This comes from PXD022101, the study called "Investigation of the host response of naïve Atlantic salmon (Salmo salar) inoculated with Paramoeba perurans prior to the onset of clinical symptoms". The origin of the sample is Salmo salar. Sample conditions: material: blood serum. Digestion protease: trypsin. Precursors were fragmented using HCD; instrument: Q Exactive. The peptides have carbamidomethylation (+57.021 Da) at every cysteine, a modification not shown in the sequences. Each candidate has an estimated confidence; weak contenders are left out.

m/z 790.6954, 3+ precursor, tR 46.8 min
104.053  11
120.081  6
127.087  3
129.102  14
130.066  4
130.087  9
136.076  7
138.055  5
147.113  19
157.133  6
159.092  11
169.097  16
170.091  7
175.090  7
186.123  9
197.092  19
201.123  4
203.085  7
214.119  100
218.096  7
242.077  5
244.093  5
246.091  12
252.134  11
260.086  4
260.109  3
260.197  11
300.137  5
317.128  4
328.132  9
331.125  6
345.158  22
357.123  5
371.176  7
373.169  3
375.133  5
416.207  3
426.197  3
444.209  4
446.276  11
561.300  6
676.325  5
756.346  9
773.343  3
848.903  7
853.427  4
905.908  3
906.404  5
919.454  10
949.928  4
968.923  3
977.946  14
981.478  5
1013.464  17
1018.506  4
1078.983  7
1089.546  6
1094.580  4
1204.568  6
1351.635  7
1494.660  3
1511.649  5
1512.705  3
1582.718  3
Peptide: VNMAGSDLACFDAVKDDDWLK (firm, 99%)
Elemental formula: C102H156N26O35S2
Theoretical neutral mass: 2369.0668 Da
Precursor error: -1.0 ppm
Matched intensity: 75%
Backbone bonds with an ion: 16 of 20
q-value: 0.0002
Order not shown by the fragments: V1-N2, G5-S6, D7-L8, K15-D16
Peak assignments:
214.119 b2
345.158 b3
147.113 y1
197.092 b2-NH3
1013.464 y18++
129.102 y1-H2O
977.946 y17++
246.091 NM internal
159.092 imm(W)
446.276 y3
104.053 imm(M)
260.197 y2
919.454 y7
756.346 y12++
328.132 b3-NH3
130.087 y1-NH3
186.123 a2
1078.983 y19++
1351.635 y11
175.090 MA-CO internal
203.085 MA internal
218.096 NM-CO internal
1089.546 y9
120.081 imm(F)
331.125 AGSD internal
1204.568 y10
561.300 y4
676.325 y5
242.077 GSD-H2O internal
906.404 y15++ isotope
1018.506 y8
260.086 GSD internal
317.128 NMA internal
1582.718 y13
373.169 GSDL internal
1494.660 y12-NH3
968.923 y17-H2O++
905.908 y15++
773.343 y6-H2O